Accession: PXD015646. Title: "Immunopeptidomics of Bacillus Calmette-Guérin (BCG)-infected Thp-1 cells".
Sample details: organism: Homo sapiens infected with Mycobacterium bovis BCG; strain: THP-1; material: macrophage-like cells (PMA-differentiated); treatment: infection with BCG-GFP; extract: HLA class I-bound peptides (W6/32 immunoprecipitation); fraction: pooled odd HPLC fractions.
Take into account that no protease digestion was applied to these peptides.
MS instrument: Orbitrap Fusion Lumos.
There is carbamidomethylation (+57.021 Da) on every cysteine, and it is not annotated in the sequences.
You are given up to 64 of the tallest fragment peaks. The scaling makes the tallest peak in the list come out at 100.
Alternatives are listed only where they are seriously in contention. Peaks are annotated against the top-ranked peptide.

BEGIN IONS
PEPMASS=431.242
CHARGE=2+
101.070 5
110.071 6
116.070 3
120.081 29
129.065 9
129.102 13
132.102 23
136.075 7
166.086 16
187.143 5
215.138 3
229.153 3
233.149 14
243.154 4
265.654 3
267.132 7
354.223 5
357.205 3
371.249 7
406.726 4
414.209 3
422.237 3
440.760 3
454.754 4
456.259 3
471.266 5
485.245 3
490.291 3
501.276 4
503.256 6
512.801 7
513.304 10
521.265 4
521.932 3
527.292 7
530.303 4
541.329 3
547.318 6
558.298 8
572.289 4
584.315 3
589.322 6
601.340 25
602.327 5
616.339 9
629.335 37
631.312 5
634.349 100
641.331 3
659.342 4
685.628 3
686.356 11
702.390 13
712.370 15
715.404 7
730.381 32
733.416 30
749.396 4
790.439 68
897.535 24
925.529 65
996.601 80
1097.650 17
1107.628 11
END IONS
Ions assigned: 101.070 [a2], 129.065 [b2], 132.102 [y1], 215.138 [y2-18], 233.149 [y2], 422.237 [p-18(2+)], 471.266 [b5], 530.303 [a6], 547.318 [y5], 558.298 [b6], 601.340 [a7], 616.339 [y6-18], 629.335 [b7], 634.349 [y6], 702.390 [a8], 712.370 [b8-18], 715.404 [y7-18], 730.381 [b8], 733.416 [y7], 790.439 [y8]
Candidate: AGVSRSATI (50%) / AGVSRSATL (50%)
Neutral mass: 860.469 Da